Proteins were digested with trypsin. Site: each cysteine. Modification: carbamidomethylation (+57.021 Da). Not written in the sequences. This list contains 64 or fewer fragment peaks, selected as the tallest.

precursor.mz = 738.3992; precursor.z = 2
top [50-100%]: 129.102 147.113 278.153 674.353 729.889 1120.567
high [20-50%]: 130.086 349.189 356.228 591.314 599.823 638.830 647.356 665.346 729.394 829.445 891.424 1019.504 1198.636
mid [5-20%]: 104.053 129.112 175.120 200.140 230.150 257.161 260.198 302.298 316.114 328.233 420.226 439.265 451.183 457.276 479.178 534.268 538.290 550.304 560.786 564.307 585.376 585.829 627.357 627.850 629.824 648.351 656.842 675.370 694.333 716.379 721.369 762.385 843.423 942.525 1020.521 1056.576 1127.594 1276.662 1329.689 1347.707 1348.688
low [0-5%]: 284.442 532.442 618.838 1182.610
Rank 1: KAGVTKEDINAAMK - 0.99
Theoretical neutral mass: 1474.7814 Da; Error: +1.7 ppm; Intensity explained: 87%; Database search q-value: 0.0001; Neutral mass: 1474.784 Da
What each peak is: 104.053 immonium M | 129.102 y(1)-H2O | 130.086 y(1)-NH3 | 147.113 y(1) | 200.140 b(2) | 230.150 internal-TK | 257.161 b(3) | 278.153 y(2) | 328.233 a(4) | 349.189 y(3) | 356.228 b(4) | 420.226 y(4) | 439.265 b(5)-H2O | 457.276 b(5) | 534.268 y(5) | 560.786 y(10)++ | 564.307 b(11)++ | 585.376 b(6) | 591.314 b(12)-NH3++ | 599.823 b(12)++ | 629.824 y(12)-H2O++ | 638.830 y(12)++ | 647.356 y(6) | 656.842 b(13)-NH3++ | 665.346 b(13)++ | 674.353 y(13)++ | 729.394 parent-H2O++ | 729.889 parent-NH3++ | 762.385 y(7) | 829.445 b(8) | 891.424 y(8) | 942.525 b(9) | 1019.504 y(9) | 1056.576 b(10) | 1120.567 y(10) | 1127.594 b(11) | 1198.636 b(12) | 1276.662 y(12) | 1329.689 b(13) | 1347.707 y(13)